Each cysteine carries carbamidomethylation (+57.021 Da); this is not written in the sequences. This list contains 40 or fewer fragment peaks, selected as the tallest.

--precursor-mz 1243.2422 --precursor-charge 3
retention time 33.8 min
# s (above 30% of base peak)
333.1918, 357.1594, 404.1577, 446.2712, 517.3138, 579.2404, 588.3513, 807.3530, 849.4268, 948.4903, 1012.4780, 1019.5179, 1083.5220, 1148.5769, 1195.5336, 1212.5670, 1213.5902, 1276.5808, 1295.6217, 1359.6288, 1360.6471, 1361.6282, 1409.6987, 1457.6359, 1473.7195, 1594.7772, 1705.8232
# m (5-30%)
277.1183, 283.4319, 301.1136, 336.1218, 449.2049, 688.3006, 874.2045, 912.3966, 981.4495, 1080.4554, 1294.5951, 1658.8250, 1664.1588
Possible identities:
* YN[+0.9840]GKDEVCLTLYGDGAANQGQIFEAYNM[+15.9949]AALWK, 85%
Formula: C165H243N41O54S2
Share of listed intensity explained: 60%
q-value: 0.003
Protein: Pyruvate dehydrogenase E1 component subunit alpha, somatic form, mitochondrial (Pdha1, P35486)
Neutral mass: 3726.705 Da
Order not shown by the fragments: Y1-G3, K4-D5, E6-V7, C8-L9, T10-L11, G13-I22, N27-M28, W32-K33
Fragment matches:
333.1918,y2 +WK
446.2712,y3 +L
517.3138,y4 +A
588.3513,y5 +A
849.4268,y7 +NM[+15.9949]
1012.4780,y8 +Y
1083.5220,y9 +A
1212.5670,y10 +E
1359.6288,y11 +F
336.1218,b3 +YN[+0.9840]G
579.2404,b5 +KD
807.3530,b7 +EV
1080.4554,b9 +CL
1294.5951,b11 +TL
1457.6359,b12 +Y
948.4903,y8-CH4SO
1148.5769,y10-CH4SO
1195.5336,y10-NH3
1276.5808,b11-H2O
277.1183,internal-FE
301.1136,internal-GDGA
404.1577,internal-NM[+15.9949]AA
449.2049,internal-LYGD

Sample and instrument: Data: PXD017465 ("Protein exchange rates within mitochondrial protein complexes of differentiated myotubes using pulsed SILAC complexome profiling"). Sample species: Mus musculus. Enzymatic digestion was performed using trypsin. MS2 spectra: HCD, acquired on Q Exactive.